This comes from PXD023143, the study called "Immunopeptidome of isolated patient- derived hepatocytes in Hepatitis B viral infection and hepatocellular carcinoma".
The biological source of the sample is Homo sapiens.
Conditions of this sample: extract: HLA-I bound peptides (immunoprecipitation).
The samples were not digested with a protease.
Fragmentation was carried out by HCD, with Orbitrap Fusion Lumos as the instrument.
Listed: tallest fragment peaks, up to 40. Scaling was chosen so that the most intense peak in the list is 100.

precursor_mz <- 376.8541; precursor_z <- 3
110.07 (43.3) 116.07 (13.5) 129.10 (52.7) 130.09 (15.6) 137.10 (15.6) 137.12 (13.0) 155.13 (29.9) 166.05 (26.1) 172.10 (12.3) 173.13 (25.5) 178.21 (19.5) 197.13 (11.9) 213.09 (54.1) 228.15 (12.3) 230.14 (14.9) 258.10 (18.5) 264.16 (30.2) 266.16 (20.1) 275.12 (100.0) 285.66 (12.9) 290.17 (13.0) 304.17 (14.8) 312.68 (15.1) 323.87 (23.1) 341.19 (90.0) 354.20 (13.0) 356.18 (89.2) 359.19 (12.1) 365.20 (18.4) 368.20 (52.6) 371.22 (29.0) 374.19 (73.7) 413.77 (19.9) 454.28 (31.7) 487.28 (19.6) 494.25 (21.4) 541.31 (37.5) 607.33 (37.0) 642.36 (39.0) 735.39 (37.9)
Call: ARHELQVEM(+15.99) (confidence 99%)
Modified residues: oxidation on M9; Monoisotopic mass: 1127.5393 Da; Precursor mass error: +1.0 ppm; Bond coverage: 6 of 8; Order not fixed by the main ion series: A1-R2, V7-E8
Ion assignments:
110.07,Imm-H
166.05,y1
228.15,b2
304.17,b5++
359.19,b6-H2O++
365.20,b3
368.20,b6++
494.25,b4
607.33,b5
735.39,b6